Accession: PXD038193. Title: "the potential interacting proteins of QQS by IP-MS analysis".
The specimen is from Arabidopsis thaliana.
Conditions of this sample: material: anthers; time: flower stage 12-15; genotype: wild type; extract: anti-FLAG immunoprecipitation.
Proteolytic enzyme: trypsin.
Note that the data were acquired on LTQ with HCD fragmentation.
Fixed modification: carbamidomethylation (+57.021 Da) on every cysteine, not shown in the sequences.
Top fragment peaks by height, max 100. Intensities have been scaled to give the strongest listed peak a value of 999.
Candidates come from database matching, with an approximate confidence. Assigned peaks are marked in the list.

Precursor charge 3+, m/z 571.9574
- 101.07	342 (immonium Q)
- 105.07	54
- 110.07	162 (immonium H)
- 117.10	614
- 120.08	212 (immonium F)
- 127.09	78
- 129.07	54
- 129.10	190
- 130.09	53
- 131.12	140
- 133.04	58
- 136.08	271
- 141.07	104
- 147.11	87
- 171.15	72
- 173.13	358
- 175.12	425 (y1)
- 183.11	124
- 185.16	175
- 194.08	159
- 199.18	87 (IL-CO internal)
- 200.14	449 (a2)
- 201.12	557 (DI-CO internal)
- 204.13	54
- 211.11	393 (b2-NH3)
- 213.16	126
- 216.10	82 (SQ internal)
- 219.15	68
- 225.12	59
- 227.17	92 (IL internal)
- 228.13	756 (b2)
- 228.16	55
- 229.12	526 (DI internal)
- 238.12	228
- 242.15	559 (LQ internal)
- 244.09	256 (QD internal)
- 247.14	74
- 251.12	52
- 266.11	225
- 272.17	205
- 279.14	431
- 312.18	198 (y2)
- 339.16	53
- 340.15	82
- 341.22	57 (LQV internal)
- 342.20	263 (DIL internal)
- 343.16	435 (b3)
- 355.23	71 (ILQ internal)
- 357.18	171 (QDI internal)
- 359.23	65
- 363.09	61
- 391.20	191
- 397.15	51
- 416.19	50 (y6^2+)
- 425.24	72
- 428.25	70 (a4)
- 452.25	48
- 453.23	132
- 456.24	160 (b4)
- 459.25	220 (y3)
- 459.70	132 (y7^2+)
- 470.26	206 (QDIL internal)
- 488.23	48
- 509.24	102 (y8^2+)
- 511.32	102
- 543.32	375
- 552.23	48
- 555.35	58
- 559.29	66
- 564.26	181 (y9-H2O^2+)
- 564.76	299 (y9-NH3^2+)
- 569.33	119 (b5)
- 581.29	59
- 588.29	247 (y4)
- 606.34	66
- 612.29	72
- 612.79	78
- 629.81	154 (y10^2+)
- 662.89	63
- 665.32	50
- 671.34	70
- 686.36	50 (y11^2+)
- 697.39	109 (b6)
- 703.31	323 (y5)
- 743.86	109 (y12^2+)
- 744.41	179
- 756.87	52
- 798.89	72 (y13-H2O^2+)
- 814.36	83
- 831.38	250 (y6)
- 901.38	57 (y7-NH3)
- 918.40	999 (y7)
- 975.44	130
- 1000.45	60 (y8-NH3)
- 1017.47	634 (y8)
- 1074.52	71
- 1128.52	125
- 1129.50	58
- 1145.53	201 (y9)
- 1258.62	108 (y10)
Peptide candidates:
- VQDILQVSQDEFHR, probability 0.99
Chemical formula: C74H116N22O25; Calculated monoisotopic mass: 1712.8482 Da; Precursor mass error: +1.3 ppm; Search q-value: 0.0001; Precursor neutral mass: 1712.850 Da; Order not fixed by the main ion series: V1-Q2